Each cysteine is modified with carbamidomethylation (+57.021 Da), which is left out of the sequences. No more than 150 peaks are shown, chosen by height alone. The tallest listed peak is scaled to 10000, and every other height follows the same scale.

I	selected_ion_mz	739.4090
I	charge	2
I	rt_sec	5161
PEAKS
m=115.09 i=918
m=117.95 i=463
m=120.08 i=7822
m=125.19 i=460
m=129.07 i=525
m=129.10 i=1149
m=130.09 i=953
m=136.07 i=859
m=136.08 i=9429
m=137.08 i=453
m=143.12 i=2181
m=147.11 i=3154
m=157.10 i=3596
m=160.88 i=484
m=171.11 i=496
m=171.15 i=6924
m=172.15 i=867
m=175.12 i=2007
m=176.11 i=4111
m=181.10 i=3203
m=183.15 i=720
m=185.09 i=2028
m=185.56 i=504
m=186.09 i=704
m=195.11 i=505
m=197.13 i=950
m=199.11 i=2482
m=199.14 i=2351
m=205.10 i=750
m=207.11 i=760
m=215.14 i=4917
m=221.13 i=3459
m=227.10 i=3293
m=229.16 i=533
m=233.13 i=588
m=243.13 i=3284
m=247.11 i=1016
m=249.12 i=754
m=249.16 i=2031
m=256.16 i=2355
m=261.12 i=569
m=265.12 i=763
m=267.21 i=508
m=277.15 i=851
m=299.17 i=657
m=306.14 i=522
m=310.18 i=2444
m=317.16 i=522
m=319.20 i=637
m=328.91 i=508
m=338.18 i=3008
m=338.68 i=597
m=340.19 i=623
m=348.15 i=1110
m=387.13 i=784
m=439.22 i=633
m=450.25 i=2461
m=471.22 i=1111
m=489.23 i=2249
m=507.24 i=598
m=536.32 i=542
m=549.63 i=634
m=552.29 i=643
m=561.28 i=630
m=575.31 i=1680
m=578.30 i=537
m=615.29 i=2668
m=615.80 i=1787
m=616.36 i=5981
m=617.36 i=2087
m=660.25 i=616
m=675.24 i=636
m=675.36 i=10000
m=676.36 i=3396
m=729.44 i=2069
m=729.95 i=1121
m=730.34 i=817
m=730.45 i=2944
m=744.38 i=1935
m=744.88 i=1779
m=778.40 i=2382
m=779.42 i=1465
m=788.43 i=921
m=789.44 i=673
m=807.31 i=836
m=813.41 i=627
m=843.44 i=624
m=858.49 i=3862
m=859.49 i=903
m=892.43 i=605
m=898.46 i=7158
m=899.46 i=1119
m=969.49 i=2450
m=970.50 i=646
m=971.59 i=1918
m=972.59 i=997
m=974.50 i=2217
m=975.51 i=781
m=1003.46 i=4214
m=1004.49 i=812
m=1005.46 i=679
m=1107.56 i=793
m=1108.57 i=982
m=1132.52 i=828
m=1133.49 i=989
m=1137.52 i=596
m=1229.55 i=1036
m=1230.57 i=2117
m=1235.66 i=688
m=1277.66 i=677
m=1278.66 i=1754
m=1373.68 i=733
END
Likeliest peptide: EIYTIEIPISATK, probability 99%
Modifications: none; Bonds covered: 7 of 12; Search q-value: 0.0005; Organism: Saccharomyces cerevisiae; Residues whose order the peaks leave open: E1-I2, Y3-T4, P8-S10, A11-T12
Labelled peaks:
129.10 y_1-H2O
130.09 y_1-NH3
136.08 immonium Y
137.08 immonium Y M+1
147.11 y_1
215.14 a_2
243.13 b_2
319.20 y_3
340.19 int. EIP
489.23 b_4-H2O
507.24 b_4
616.36 y_6
617.36 y_6 M+1
729.44 y_7
858.49 y_8
859.49 y_8 M+1
971.59 y_9
972.59 y_9 M+1

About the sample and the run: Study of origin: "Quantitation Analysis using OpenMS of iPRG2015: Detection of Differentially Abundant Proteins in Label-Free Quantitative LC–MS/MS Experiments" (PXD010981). Species sampled: Saccharomyces cerevisiae. Sample details: strain: S288c (ATCC 204508); material: tryptic digest of whole cells with spiked-in protein digests; spike-in mixture: sample 1. Peptides were produced with trypsin as the protease. Acquisition: HCD on Q Exactive.